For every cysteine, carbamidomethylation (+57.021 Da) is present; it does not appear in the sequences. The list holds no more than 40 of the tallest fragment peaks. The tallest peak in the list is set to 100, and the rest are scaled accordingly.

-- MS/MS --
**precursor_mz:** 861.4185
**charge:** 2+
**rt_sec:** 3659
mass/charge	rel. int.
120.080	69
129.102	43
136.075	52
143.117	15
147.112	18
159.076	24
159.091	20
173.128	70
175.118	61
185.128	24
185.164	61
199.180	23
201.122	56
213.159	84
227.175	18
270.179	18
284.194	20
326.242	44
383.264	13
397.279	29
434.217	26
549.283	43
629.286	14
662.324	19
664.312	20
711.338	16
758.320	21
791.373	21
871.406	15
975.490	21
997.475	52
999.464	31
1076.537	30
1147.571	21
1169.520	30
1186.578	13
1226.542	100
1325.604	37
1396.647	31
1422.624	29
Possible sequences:
1. SIVDCATLAELDMQR - 0.90
Chemical formula: C70H120N20O26S2
Intensity explained: 26%
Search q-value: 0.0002
From protein: 6-phosphogluconate dehydrogenase NADP-binding domain-containing protein (PTTT1_LOCUS2294, A0A8J9X0U6)
Residues: 100-114
Residues the ladder does not order: S1-I2, D4-C5, L8-A9, L11-D12, M13-Q14
Fragment annotation:
173.128  a2
175.118  y1
201.122  b2
434.217  y3
662.324  y5
791.373  y6
975.490  y8
1076.537  y9
1147.571  y10
1422.624  y12

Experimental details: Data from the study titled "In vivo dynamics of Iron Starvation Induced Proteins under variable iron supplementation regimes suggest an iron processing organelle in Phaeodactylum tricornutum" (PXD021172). The sample derives from Phaeodactylum tricornutum. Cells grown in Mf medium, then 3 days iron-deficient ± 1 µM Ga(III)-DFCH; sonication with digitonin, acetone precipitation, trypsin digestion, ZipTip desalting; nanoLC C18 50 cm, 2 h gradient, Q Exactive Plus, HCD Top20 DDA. Sample conditions: material: cells. enzyme=trypsin. Instrument for these spectra: Q Exactive Plus.